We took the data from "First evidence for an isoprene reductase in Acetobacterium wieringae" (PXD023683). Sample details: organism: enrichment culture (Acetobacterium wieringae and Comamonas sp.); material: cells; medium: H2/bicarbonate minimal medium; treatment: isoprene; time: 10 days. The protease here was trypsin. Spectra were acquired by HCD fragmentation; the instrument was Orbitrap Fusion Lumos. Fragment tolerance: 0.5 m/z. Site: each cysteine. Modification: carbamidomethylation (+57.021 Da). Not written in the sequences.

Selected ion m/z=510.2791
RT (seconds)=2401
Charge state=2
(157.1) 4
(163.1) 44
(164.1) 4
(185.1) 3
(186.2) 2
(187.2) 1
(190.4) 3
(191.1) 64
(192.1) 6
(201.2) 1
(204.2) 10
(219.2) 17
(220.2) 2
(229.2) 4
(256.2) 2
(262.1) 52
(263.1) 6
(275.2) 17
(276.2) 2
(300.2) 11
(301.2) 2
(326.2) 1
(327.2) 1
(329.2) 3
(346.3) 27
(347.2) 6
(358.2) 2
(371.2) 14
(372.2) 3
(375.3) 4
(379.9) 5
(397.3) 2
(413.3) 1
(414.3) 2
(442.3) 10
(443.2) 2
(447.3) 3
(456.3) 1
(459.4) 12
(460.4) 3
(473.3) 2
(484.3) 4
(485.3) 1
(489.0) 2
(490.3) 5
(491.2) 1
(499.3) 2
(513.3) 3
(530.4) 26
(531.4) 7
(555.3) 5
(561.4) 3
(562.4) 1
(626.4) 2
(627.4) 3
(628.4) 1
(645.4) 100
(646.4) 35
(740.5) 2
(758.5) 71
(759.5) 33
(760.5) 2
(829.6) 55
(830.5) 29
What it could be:
#1 [Carbamyl]-FAIDAIAAGK (prob. 75%)
Labelled peaks:
ion	m/z
y2 +GK	204.2
y3 +A	275.2
y4 +A	346.3
y5 +I	459.4
y6 +A	530.4
y7 +D	645.4
y8 +I	758.5
y8 2+	379.9
y9 +A	829.6
b1 +[Carbamyl]-F	191.1
b2 +A	262.1
b3 +I	375.3
b4 +D	490.3
b5 +A	561.4
y4-NH3	329.2
y5-NH3	442.3
y6-NH3	513.3
y7-H2O	627.4
a1	163.1
y5-NH3 isotope	443.2
y5 isotope	460.4
b4 isotope	491.2
y6 isotope	531.4
b5 isotope	562.4
y7 isotope	646.4
y8 isotope	759.5
y9 isotope	830.5